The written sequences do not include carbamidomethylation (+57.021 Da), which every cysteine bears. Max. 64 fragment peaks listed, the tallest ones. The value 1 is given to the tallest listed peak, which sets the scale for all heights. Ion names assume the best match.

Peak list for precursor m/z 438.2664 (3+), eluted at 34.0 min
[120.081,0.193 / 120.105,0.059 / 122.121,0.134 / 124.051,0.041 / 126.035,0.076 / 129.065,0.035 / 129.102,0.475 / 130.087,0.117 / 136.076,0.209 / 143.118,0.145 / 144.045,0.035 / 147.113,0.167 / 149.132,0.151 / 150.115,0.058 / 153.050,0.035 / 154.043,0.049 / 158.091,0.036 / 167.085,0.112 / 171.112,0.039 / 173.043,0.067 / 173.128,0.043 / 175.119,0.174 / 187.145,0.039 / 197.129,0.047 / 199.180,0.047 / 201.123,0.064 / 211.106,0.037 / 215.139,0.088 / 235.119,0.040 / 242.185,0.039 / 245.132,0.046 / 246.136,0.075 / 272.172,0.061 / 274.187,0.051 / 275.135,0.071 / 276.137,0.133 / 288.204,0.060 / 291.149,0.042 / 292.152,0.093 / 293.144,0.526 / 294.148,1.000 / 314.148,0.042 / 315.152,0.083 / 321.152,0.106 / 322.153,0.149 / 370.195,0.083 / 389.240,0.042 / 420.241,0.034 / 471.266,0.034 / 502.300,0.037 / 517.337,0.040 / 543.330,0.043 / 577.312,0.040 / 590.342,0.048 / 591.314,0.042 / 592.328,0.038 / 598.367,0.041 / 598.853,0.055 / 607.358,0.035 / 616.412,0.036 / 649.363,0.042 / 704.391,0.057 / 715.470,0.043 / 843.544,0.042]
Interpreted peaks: 129.10 [y1-H2O] | 130.09 [y1-NH3] | 147.11 [y1] | 211.11 [b2-NH3] | 389.24 [y3] | 517.34 [y4] | 543.33 [y9 2+] | 598.37 [y10-H2O 2+] | 598.85 [y10-NH3 2+] | 607.36 [y10 2+] | 616.41 [y5] | 715.47 [y6] | 843.54 [y7]
Best match: VQEIQVVKLEK
Conf.: 0.90
Modified residues: none | Elemental formula: C59H105N15O18 | Mass error: +0.9 ppm | Explained intensity: 19% | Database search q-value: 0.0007 | Neutral mass: 1311.777 Da

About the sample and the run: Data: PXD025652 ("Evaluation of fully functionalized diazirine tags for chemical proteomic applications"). The specimen is from Homo sapiens. Click to biotin-azide, streptavidin enrichment, on-bead trypsin digestion, TMT10 labeling, high-pH fractionation, nanoLC on Orbitrap Fusion Lumos with MS3 quantification. Peptides were generated by digestion with trypsin. Setup: Orbitrap Fusion Lumos, HCD.